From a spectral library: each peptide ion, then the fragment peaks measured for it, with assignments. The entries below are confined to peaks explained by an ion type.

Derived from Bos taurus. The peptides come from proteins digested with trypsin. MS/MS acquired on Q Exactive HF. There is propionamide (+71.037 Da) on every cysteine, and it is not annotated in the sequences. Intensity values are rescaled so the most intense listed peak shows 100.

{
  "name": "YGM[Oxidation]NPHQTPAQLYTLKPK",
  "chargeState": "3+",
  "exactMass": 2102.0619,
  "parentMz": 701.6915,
  "peaks": [[226.154, 21, "y2-H2O"], [242.186, 28, "LK internal"], [244.166, 75, "y2"], [297.155, 35, "PAQ internal"], [368.128, 22, "b3"], [372.260, 27, "y3"], [482.169, 17, "b4"], [579.852, 16, "y10++"], [586.387, 74, "y5"], [621.269, 47, "b11++"], [749.451, 100, "y6"], [762.928, 16, "y13++"], [862.537, 46, "y7"], [928.348, 19, "b8-NH3"], [945.385, 40, "b8"], [990.596, 22, "y8"], [1113.471, 32, "b10"], [1158.687, 29, "y10"], [1241.532, 26, "b11"]]
}
Reliability: confident, 99%

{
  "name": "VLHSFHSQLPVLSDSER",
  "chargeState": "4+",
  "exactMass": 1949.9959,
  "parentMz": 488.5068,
  "peaks": [[158.093, 21, "y1-NH3"], [175.119, 75, "y1"], [185.165, 71, "a2"], [391.193, 55, "y3"], [459.734, 22, "b8-H2O++"], [468.737, 70, "b8++"], [506.220, 42, "y4"], [525.278, 68, "b9++"], [573.805, 28, "b10++"], [593.253, 100, "y5"], [706.341, 28, "y6"]]
}
Reliability: confident, 99%

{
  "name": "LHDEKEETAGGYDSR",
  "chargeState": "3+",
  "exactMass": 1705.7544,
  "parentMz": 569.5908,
  "peaks": [[175.119, 47, "y1"], [251.150, 67, "b2"], [262.151, 100, "y2"], [366.177, 21, "b3"], [531.894, 35, "y14+++"], [597.261, 23, "y5"], [654.284, 76, "y6"], [725.319, 47, "y7"], [728.807, 19, "y13++"], [826.364, 22, "y8"]]
}
Reliability: confident, 99%

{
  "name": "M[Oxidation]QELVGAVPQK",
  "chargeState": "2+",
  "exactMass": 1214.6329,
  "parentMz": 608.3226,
  "peaks": [[84.045, 16, "E-H2O immonium"], [84.081, 19, "K-NH3 immonium"], [86.097, 52, "L/I immonium"], [101.071, 10, "Q immonium"], [129.102, 42, "y1-H2O"], [130.086, 13, "y1-NH3"], [147.113, 29, "y1"], [259.075, 10, "b2-NH3"], [276.101, 33, "b2"], [372.224, 100, "y3"], [405.142, 27, "b3"], [518.232, 14, "b4"], [599.346, 22, "y6"], [698.414, 14, "y7"], [811.490, 13, "y8"], [940.539, 15, "y9"]]
}
Reliability: confident, 99%

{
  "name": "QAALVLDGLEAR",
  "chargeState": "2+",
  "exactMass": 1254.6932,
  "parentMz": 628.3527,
  "peaks": [[172.108, 21, "a2"], [175.119, 25, "y1"], [182.092, 22, "b2-H2O"], [200.103, 43, "b2"], [246.156, 24, "y2"], [253.130, 16, "b3-H2O"], [271.140, 44, "b3"], [286.139, 18, "LDG internal"], [366.212, 22, "b4-H2O"], [367.196, 41, "b4-NH3"], [384.223, 16, "b4"], [545.304, 71, "y5"], [619.349, 66, "precursor-H2O++"], [660.330, 45, "y6"], [773.414, 100, "y7"], [872.483, 71, "y8"], [985.564, 37, "y9"], [1056.598, 39, "y10"]]
}
Reliability: confident, 99%